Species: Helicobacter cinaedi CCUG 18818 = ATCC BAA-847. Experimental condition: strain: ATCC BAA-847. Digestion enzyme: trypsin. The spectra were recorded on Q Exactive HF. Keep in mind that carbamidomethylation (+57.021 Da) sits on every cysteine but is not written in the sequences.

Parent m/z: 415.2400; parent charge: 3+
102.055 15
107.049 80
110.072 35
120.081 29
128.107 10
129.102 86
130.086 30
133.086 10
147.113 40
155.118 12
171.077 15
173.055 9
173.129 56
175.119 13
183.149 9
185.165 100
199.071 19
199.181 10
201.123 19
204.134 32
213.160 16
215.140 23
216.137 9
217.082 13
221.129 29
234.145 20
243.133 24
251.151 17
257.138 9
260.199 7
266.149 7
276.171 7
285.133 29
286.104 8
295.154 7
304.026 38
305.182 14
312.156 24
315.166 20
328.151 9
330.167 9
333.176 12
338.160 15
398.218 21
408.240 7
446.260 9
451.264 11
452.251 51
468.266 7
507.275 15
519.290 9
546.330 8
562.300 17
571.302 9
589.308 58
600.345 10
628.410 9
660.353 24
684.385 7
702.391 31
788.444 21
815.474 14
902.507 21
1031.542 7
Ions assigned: 147.113 [y1] | 234.145 [y2] | 305.182 [y3] | 452.251 [y4] | 589.308 [y5] | 295.154 [y5++] | 702.391 [y6] | 815.474 [y7] | 408.240 [y7++] | 902.507 [y8] | 1031.542 [y9] | 213.160 [b2] | 129.102 [y1-H2O] | 130.086 [y1-NH3] | 216.137 [y2-H2O] | 571.302 [y5-H2O] | 684.385 [y6-H2O] | 507.275 [y9-H2O++] | 185.165 [a2] | 312.156 [IES-H2O internal] | 330.167 [IES internal] | 398.218 [IHF internal] | 451.264 [SIIH internal] | 102.055 [imm(E)] | 110.072 [imm(H)] | 120.081 [imm(F)]
Proposed sequence: VIESIIHFASK
Probability correct: 99%
Alternatives: n/a
PTMs: none
Precursor mass error: +0.8 ppm
Explained intensity: 50%
Cleavages seen: 9 of 10
Source protein: DNA ligase (ligA, A0AAI8MMB1)
Location: 423-433
Taxon: Helicobacter cinaedi
Measured neutral mass: 1242.698 Da
Order not fixed by the main ion series: V1-I2